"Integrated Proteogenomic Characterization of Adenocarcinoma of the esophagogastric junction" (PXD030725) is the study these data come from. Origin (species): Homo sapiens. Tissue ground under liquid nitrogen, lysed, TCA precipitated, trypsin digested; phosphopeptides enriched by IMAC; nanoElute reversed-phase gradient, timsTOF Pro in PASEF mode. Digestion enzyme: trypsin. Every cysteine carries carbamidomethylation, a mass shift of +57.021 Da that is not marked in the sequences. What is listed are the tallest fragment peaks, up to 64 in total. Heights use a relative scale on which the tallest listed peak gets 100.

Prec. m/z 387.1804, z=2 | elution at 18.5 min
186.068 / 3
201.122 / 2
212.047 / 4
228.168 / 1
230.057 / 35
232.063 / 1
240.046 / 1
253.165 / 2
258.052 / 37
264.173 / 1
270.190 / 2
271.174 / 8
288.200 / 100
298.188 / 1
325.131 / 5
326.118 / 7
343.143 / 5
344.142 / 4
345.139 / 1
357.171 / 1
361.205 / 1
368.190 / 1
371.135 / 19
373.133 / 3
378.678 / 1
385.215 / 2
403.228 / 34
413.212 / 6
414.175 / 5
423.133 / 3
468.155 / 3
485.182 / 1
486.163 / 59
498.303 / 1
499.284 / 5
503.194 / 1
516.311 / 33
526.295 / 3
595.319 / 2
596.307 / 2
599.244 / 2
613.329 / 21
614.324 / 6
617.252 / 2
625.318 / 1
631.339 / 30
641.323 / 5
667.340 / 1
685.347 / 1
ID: D[-18.0106]AMADIR
Est. probability: 0.60
Other contenders: DAMAD[-18.0106]IR (0.10)
Measured neutral mass: 772.346 Da
Peak identities for the first candidate: 270.190 y2-18; 271.174 y2-17; 288.200 y2; 343.143 a4; 371.135 b4; 385.215 y3-18; 403.228 y3; 468.155 b5-18; 486.163 b5; 599.244 b6